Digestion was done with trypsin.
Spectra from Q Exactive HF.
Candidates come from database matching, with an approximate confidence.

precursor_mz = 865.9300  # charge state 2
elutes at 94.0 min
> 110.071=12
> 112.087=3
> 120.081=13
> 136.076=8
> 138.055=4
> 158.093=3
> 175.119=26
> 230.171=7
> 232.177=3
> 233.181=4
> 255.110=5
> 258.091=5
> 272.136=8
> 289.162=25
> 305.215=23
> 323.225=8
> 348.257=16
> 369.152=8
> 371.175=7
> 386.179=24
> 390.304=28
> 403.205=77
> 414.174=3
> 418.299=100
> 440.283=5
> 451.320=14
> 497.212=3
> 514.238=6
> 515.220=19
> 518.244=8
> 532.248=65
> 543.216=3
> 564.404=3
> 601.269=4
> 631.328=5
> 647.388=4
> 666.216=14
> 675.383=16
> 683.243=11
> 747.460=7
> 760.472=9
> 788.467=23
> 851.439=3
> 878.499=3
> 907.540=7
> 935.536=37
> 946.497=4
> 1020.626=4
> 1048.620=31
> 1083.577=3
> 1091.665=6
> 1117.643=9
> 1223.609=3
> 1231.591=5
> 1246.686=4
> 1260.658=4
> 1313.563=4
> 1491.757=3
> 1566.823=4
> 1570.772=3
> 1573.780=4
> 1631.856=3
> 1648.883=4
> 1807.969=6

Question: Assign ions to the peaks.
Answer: 175.12 (y1 +R); 289.16 (y2 +N); 403.21 (y3 +N); 532.25 (y4 +E); 683.24 (y5 +C[Trioxidation]); 1313.56 (y10); 418.30 (b1 +[TMTpro]-L); 675.38 (b3 +PC[Carbamidomethyl]); 788.47 (b4 +I); 935.54 (b5 +F); 1048.62 (b6 +I); 158.09 (y1-NH3); 272.14 (y2-NH3); 386.18 (y3-NH3); 514.24 (y4-H2O); 515.22 (y4-NH3); 666.22 (y5-NH3); 390.30 (a1); 647.39 (a3); 760.47 (a4); 907.54 (a5); 1020.63 (a6); 258.09 (internal-PC[Carbamidomethyl]); 371.18 (internal-PC[Carbamidomethyl]I); 518.24 (internal-PC[Carbamidomethyl]IF); 631.33 (internal-PC[Carbamidomethyl]IFI); 112.09 (Imm-R-NH3); 120.08 (Imm-F); 305.22 (intact tag)

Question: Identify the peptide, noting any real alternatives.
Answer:
1. [TMTpro]-LPC[Carbamidomethyl]IFIC[Trioxidation]ENNR, 0.90